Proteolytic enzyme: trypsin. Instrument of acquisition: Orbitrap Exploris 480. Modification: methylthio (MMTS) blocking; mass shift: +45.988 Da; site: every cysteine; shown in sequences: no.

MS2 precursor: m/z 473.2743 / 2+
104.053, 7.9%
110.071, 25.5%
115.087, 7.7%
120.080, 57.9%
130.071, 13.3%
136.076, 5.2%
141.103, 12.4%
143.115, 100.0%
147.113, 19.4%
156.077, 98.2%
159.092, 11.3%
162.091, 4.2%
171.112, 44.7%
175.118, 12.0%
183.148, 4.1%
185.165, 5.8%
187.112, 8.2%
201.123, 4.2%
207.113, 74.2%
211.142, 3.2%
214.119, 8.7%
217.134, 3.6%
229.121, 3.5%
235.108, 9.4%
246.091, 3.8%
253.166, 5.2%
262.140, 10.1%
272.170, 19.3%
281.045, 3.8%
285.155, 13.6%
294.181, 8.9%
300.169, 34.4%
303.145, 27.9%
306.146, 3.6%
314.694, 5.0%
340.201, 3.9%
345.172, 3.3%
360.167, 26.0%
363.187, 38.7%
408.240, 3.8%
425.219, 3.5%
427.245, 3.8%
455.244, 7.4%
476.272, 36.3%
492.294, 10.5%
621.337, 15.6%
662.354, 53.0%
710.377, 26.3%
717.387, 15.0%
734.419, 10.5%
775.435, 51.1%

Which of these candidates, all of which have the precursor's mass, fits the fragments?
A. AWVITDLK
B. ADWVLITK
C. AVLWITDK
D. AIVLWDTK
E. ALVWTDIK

Answer: C (AVLWITDK). Totals of matched b and y ions: 2 for A, 1 for B, 7 for C, 3 for D and 3 for E.

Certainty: 0.99
Fragment matches:
mz,ion
147.113,y1
159.092,imm W
171.112,b2
262.140,y2
363.187,y3
476.272,y4
662.354,y5
775.435,y6